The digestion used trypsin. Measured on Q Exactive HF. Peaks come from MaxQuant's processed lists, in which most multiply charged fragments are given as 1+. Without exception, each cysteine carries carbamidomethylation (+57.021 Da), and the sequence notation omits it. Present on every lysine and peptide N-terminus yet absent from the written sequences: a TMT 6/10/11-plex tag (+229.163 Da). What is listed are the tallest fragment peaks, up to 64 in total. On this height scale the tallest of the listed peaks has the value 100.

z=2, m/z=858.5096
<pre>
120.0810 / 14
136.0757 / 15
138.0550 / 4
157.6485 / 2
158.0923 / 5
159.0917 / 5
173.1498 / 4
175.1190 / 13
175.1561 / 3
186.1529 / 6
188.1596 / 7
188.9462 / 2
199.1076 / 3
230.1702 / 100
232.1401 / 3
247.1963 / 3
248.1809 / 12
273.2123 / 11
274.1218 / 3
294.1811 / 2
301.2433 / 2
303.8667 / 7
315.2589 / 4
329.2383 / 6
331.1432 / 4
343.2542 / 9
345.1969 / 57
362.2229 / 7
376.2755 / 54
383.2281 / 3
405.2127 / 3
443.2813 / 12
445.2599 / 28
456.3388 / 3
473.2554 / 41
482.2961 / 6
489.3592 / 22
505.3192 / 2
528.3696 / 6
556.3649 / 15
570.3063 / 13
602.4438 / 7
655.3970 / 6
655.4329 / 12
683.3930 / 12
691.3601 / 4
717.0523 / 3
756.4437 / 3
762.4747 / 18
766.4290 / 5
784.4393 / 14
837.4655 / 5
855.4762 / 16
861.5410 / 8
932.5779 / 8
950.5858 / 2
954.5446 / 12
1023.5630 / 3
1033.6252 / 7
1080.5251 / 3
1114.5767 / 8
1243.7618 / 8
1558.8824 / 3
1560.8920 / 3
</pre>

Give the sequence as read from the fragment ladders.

Converting the precursor at m/z 858.5096 (2+) to neutral mass gives 1715.005 Da.

Stepping through the y ions from the C-terminus, beginning from water plus a proton (19.018):
y1 376.2755: +357.2577 = K(+229.16)
y2 489.3592: +113.0837 = L/I
y3 602.4438: +113.0846 = L/I
y4 762.4747: +160.0309 = C(+57.02)
y5 861.5410: +99.0663 = V
y6 932.5779: +71.0369 = A
y7 1033.6252: +101.0473 = T
y9 1243.7618: +210.1366 = a gap that could be L/I + P
What remains between the final y ion and the whole peptide (MH+)? 472.25 = a gap that could be D + Q, or E + N, or G + W, after taking off the terminal +229.16

b ladder (N-terminus first), start = proton (1.007):
b1 345.1969: +344.1896 = D with the terminal +229.16
b2 473.2554: +128.0585 = Q
b3 570.3063: +97.0509 = P
b4 683.3930: +113.0867 = L/I
b5 784.4393: +101.0463 = T
b6 855.4762: +71.0369 = A
b7 954.5446: +99.0684 = V
b8 1114.5767: +160.0321 = C(+57.02)
Between the last b ion and the whole peptide (MH+ - H2O): 583.42 = a gap of unknown composition

The peptide assignment is DQPLTAVCILK, for which the calculated mass is 1715.006 Da. Telling L from I takes more than these masses.

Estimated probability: 0.99
Identified fragments: 230.1702 (intact tag), 274.1218 (internal CI), 331.1432 (internal AVC), 345.1969 (b1), 376.2755 (y1), 383.2281 (internal PLTA), 445.2599 (a2), 473.2554 (b2), 482.2961 (internal PLTAV), 489.3592 (y2), 570.3063 (b3), 602.4438 (y3), 655.3970 (a4), 683.3930 (b4), 756.4437 (a5), 762.4747 (y4), 766.4290 (b5-H2O), 784.4393 (b5), 837.4655 (b6-H2O), 855.4762 (b6), 861.5410 (y5), 932.5779 (y6), 954.5446 (b7), 1033.6252 (y7), 1114.5767 (b8), 1243.7618 (y9)